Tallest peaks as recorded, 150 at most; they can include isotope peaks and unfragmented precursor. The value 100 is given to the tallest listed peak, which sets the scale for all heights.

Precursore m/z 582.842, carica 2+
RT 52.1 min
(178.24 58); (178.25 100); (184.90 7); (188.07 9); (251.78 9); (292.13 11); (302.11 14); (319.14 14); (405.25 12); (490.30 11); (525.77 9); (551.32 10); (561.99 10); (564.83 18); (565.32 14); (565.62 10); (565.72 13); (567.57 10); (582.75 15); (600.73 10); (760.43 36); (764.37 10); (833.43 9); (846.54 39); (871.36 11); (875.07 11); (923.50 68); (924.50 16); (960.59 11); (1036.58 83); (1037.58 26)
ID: KLYTKVINW
Confidence in the match: near certain
Share of listed intensity explained: 45%
Bonds covered: 4 of 8
Organism: Homo sapiens
Observed mass: 1163.669 Da
Order not fixed by the main ion series: T4-I7, N8-W9
Peak assignments:
* 302.11 = y2-NH3
* 319.14 = y2
* 405.25 = b3
* 760.43 = y6
* 846.54 = b7
* 923.50 = y7
* 924.50 = y7 isotope
* 1036.58 = y8
* 1037.58 = y8 isotope

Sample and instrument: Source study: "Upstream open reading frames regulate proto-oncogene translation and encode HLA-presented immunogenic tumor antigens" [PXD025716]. The sample is from Homo sapiens. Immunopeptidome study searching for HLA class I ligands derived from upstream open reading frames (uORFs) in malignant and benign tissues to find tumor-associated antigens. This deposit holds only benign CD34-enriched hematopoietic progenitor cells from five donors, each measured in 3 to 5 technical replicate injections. Recorded for this sample: material: CD34-enriched hematopoietic progenitor cells from mobilized blood; clinical group: benign (no hematological malignancy); extract: HLA class I peptides (W6/32 immunoaffinity); method: nano-LC-MS/MS, Orbitrap Fusion Lumos, CID, positive. Digestion enzyme: none used. Precursors were fragmented using CID.